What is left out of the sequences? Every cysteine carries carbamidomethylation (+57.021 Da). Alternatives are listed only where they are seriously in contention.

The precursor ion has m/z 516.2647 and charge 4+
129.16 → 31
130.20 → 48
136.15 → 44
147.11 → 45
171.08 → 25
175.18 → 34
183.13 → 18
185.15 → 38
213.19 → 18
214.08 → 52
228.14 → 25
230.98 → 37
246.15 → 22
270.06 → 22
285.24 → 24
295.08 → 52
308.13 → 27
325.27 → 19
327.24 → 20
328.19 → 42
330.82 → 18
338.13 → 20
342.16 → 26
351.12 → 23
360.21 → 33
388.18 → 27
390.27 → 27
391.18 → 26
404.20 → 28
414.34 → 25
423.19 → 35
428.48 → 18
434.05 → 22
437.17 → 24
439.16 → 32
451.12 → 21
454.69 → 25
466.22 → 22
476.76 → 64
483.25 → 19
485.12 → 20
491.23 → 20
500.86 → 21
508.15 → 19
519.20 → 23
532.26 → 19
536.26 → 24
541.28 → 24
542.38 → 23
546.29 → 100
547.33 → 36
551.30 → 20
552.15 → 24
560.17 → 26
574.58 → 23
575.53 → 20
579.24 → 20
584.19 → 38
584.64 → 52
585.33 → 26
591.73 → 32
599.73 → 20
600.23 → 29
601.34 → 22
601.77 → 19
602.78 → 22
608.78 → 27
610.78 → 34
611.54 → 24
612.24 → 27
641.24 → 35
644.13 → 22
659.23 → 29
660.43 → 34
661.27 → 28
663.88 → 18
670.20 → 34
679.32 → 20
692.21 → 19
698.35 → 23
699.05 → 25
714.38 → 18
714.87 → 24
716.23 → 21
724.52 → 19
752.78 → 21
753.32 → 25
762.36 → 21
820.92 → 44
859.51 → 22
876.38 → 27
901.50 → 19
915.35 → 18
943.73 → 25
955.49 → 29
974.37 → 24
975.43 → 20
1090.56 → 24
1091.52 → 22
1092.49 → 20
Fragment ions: y1-H2O 129.16, y1 147.11, y2-H2O 228.14, y2 246.15, b2 295.08, y3-H2O 342.16, y3 360.21, b3 423.19, y11+++ 476.76, b4-NH3 519.20, b4 536.26, y4 546.29, y4 13C 547.33, b9++ 560.17, y9++ 610.78, y5 659.23, y10++ 679.32, y11++ 714.38, y13++ 820.92, y8 1090.56
Interpretation: FM[Oxidation]QLVAHEFFHLWNVK, 99%
Precursor mass error: +0.1 ppm; Order taken from the database: F1-M2, F10-H11

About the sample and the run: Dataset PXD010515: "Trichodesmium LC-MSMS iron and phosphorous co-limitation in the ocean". Derived from Trichodesmium erythraeum IMS101. The sample: strain: IMS101. The sample was digested using trypsin. What were the spectra measured on? Orbitrap Fusion. Expect fragment mass errors of up to 0.5 m/z.